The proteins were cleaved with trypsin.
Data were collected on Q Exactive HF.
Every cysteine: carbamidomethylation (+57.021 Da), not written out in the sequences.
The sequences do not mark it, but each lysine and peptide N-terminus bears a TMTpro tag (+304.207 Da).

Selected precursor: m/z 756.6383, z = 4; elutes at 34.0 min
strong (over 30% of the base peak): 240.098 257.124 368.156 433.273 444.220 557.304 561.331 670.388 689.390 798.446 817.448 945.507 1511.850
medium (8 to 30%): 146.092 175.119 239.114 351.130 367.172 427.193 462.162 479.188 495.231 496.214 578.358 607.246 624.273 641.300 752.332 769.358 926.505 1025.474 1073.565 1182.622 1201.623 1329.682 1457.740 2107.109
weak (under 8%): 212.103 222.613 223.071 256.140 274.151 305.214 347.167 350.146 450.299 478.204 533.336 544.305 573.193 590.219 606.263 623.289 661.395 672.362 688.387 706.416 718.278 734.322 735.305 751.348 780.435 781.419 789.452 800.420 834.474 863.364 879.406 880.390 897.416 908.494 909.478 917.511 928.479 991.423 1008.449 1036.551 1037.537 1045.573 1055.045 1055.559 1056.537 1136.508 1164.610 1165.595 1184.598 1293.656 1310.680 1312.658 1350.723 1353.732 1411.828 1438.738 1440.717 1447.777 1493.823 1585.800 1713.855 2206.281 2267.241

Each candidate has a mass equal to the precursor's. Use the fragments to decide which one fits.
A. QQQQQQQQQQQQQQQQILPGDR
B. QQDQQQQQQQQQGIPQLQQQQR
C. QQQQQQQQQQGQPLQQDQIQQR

Best fit: A
Matched b and y ions per candidate: 22 for A, 4 for B and 12 for C.

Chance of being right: 99%
Fragment matches: 175.12 -> y1; 347.17 -> y3; 444.22 -> y4; 222.61 -> y4++; 557.30 -> y5; 670.39 -> y6; 798.45 -> y7; 926.51 -> y8; 1182.62 -> y10; 1310.68 -> y11; 1438.74 -> y12; 433.27 -> b1; 561.33 -> b2; 689.39 -> b3; 817.45 -> b4; 945.51 -> b5; 1073.57 -> b6; 1201.62 -> b7; 1329.68 -> b8; 1457.74 -> b9; 1585.80 -> b10; 1713.86 -> b11; 427.19 -> y4-NH3; 780.44 -> y7-H2O; 781.42 -> y7-NH3; 908.49 -> y8-H2O; 909.48 -> y8-NH3; 1036.55 -> y9-H2O; 1037.54 -> y9-NH3; 1164.61 -> y10-H2O; 1165.60 -> y10-NH3; 1293.66 -> y11-NH3; 544.31 -> b2-NH3; 672.36 -> b3-NH3; 800.42 -> b4-NH3; 928.48 -> b5-NH3; 1055.56 -> b6-H2O; 1056.54 -> b6-NH3; 1184.60 -> b7-NH3; 1312.66 -> b8-NH3; 1440.72 -> b9-NH3; 533.34 -> a2; 661.40 -> a3; 789.45 -> a4; 917.51 -> a5; 1045.57 -> a6; 257.12 -> int. QQ; 305.21 -> intact tag